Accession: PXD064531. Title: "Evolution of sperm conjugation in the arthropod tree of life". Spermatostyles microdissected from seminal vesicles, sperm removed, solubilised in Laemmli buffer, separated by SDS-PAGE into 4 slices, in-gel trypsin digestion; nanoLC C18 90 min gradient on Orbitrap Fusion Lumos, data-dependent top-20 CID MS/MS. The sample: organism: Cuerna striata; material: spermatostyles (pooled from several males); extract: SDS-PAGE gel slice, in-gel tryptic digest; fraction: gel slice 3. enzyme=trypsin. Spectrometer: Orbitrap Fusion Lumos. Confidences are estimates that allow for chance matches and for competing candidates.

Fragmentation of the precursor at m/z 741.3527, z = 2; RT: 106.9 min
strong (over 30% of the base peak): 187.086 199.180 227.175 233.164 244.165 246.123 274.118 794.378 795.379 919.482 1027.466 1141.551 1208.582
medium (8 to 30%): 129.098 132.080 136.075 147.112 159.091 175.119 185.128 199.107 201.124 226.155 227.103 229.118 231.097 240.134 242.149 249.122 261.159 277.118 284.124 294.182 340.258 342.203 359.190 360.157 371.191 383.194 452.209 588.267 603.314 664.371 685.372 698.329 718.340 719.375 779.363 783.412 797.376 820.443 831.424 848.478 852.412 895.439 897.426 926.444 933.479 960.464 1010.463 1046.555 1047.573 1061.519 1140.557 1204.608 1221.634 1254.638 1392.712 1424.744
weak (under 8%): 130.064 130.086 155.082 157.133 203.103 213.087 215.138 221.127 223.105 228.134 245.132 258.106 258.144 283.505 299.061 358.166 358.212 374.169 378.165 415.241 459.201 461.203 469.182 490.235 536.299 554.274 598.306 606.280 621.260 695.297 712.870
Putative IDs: {"SWFTEIDLMDPK": "almost certain, 99%"}
PTMs: none; Theoretical neutral mass: 1480.6908 Da; Precursor mass error: +0.0 ppm; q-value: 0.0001; Source protein: SCP domain-containing protein (g.14591, A0A1B6GJA4); Neutral mass: 1480.691 Da; Residues whose order the peaks leave open: S1-W2
Identified fragments: 244.165 is y2, 246.123 is a2, 274.118 is b2, 1208.582 is y10, 147.112 is y1, 1061.519 is y9, 360.157 is int. DLM, 718.340 is y6, 831.424 is y7, 359.190 is y3, 960.464 is y8, 226.155 is y2-H2O, 603.314 is y5, 159.091 is W immonium, 342.203 is int. IDL, 490.235 is y4, 378.165 is int. FTE, 130.086 is y1-NH3